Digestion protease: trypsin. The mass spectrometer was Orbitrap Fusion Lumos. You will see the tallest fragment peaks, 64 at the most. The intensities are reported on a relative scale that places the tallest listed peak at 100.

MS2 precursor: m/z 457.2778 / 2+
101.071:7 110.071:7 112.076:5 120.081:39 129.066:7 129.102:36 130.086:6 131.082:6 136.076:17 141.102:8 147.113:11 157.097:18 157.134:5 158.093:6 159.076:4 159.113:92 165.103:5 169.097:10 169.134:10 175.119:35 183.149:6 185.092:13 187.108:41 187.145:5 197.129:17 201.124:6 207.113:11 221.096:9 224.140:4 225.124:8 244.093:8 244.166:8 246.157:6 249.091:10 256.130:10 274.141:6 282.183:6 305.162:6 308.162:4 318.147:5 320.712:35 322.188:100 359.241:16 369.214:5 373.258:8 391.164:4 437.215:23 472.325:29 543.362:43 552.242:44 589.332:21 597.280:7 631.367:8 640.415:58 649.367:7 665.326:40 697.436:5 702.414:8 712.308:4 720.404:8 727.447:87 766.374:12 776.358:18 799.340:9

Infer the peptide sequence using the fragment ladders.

The neutral mass calculated from the precursor m/z 457.2778 and charge 2+ is 912.541 Da.

Reading the y ions from the C-terminus, with water plus a proton (19.018) as the start:
y1 175.119: +156.101 = R
y2 246.157: +71.038 = A
y3 359.241: +113.084 = L/I
y4 472.325: +113.084 = L/I
y5 543.362: +71.037 = A
y6 640.415: +97.053 = P
y7 727.447: +87.032 = S
From the last y ion to the whole peptide (MH+): 186.10 = possibly S + V

Reading the b ions from the N-terminus, with a proton (1.007) as the start:
b2 187.108: +186.101 = possibly S + V
b3 274.141: +87.033 = S

Sequence with mass gaps: {186.101}SPALLAR. Any L could be I.

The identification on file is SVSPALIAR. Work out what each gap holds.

SV weighs 186.100, for the gap of 186.101.
Calculated mass 912.539 Da; observed 912.541 Da.

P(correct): 99%
Peak assignments: 157.097 = int(SP-CO) | 158.093 = y(1)-NH3 | 159.113 = a(2) | 169.097 = b(2)-H2O | 175.119 = y(1) | 185.092 = int(SP) | 187.108 = b(2) | 246.157 = y(2) | 256.130 = b(3)-H2O | 274.141 = b(3) | 282.183 = int(PAL) | 320.712 = y(6)^2 | 359.241 = y(3) | 369.214 = int(SPAL) | 472.325 = y(4) | 543.362 = y(5) | 640.415 = y(6) | 727.447 = y(7)